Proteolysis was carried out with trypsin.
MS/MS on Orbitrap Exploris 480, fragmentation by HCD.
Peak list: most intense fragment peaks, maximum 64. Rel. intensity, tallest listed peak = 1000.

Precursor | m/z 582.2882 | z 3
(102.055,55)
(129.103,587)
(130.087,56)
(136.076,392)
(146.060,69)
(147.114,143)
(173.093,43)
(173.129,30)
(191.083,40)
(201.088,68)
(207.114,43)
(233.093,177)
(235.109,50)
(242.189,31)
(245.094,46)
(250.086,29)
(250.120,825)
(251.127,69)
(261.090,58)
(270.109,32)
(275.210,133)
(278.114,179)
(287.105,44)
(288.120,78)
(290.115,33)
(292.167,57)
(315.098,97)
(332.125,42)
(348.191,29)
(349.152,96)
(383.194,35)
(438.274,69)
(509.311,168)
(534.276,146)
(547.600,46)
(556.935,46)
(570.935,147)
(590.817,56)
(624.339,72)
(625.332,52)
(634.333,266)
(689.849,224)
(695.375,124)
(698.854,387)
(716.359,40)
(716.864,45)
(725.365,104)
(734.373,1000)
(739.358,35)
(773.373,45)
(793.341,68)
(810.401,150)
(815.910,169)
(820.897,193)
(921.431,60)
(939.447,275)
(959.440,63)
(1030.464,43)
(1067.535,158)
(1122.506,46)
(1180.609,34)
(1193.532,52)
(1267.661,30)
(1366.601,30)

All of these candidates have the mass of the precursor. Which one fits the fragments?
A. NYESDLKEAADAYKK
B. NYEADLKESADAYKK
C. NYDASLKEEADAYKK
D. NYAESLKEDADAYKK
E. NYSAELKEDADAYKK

D

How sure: 0.99
Interpreted peaks:
734.373	y13(2+)
250.120	a2
129.103	y1-H2O
136.076	immonium Y
698.854	y12(2+)
939.447	y8
634.333	y11(2+)
689.849	y12-H2O(2+)
278.114	b2
815.910	y14(2+)
509.311	y4
1067.535	y9
810.401	y7
534.276	y9(2+)
147.114	y1
275.210	y2
695.375	y6
725.365	y13-H2O(2+)
349.152	b3
288.120	internal AES
624.339	y5
438.274	y3
201.088	internal AE
921.431	y8-H2O
261.090	b2-NH3
292.167	internal YK
130.087	y1-NH3
590.817	y10(2+)
102.055	immonium E
625.332	y11-H2O(2+)
235.109	internal YA
173.093	internal AE-CO
207.114	internal YA-CO
332.125	b3-NH3
270.109	internal AES-H2O
242.189	internal LK
1267.661	y11
348.191	y6(2+)